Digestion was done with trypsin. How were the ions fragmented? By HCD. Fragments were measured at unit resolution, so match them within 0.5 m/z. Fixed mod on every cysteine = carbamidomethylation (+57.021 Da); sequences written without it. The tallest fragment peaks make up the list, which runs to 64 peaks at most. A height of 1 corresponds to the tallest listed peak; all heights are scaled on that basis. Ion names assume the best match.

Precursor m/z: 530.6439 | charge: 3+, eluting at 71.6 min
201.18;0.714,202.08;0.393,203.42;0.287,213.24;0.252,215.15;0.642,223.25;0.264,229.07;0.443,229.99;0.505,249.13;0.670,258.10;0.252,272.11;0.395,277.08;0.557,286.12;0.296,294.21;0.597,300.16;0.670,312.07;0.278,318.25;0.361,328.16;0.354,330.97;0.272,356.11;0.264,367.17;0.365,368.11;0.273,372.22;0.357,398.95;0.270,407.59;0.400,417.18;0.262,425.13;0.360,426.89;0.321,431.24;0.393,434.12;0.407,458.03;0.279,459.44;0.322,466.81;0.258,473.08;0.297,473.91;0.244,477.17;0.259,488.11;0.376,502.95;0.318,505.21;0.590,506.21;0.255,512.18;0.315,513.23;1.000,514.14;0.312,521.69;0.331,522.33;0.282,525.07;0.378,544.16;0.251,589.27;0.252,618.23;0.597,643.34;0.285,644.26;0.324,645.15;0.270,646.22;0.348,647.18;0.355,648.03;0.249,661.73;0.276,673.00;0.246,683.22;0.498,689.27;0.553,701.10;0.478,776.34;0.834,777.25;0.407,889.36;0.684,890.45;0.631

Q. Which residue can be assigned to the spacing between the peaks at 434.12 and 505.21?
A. The gap amounts to 71.09; the matching residue is alanine (A) at residue mass 71.04.

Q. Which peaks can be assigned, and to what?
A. 434.12 y4 | 505.21 y5 | 618.23 y6 | 689.27 y7 | 776.34 y8 | 889.36 y9 | 277.08 b2 | 407.59 b7^2 | 417.18 y4-NH3 | 356.11 b3-H2O | 506.21 y5 M+1 | 777.25 y8 M+1

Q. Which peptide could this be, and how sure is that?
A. FEPITILSALASVTK 0.99

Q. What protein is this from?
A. N-acetyl-S-alkylcysteine sulfoxide monooxygenase (cmoJ, O34974), residues 74 to 88.

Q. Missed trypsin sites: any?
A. No missed sites.